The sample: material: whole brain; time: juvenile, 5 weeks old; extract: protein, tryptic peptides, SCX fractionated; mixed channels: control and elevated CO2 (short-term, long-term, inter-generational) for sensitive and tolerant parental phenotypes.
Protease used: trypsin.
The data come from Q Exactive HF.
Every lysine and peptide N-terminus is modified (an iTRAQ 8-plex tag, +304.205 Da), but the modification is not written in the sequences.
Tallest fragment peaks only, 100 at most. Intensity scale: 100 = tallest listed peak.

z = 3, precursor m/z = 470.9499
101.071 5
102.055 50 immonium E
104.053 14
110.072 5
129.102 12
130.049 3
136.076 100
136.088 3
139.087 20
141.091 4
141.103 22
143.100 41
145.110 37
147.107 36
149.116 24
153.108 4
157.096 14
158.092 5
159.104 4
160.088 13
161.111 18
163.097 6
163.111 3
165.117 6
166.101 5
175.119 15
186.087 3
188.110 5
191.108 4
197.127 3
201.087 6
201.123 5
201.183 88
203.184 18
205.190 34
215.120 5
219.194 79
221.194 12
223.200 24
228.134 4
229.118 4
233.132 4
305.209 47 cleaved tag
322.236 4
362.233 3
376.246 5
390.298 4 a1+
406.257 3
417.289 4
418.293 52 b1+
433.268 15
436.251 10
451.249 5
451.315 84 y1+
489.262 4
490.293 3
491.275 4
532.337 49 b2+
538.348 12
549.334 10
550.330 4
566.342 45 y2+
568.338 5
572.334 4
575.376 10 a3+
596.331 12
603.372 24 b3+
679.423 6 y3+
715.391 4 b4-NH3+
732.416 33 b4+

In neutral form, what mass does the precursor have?
Applying (m/z − 1.00728) × 3 yields 1409.828 Da.

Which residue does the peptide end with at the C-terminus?
Residue: lysine (K).

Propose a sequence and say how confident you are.
INAEIDK
Match probability: 0.99

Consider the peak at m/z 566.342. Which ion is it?
The identity of the m/z 566.342 peak is y2+: the last 2 residues (DK), charge 1+.

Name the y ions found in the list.
y1, y2 and y3.

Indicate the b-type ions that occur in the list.
b1, b2, b3 and b4.